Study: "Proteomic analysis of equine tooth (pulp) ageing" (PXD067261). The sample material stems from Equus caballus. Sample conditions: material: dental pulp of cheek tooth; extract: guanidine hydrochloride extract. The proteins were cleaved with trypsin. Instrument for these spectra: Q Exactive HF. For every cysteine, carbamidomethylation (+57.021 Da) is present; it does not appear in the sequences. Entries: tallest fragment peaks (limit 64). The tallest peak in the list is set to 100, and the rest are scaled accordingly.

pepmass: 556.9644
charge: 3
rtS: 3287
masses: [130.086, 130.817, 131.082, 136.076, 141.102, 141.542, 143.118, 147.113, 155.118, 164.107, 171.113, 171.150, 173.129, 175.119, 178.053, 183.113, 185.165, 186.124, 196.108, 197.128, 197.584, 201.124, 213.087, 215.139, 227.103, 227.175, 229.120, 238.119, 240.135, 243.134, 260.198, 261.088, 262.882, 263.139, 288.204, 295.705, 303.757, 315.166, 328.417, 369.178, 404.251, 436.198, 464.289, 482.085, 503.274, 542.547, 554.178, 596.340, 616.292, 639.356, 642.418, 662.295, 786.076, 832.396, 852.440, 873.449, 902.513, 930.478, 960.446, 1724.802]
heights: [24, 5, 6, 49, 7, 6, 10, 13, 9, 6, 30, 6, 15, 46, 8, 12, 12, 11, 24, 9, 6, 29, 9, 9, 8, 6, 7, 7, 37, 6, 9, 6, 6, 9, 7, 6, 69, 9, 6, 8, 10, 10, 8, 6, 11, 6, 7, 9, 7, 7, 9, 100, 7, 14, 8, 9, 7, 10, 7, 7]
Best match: LGAPLSGLQGLPECTR, probability 0.90
PTMs: only the fixed ones | Monoisotopic mass: 1667.8665 Da | Source protein: PDZ and LIM domain 4 (PDLIM4, A0A3Q2H7C0) | Protein's organism: Equus caballus | Order taken from the database: L1-G2, A3-G7, G10-L11, P12-E13, C14-T15
Labelled peaks: {"a2": 143.118, "b2": 171.113, "y1": 175.119, "y3": 436.198, "b7": 596.340, "y5": 662.295, "y7": 832.396, "y8": 960.446}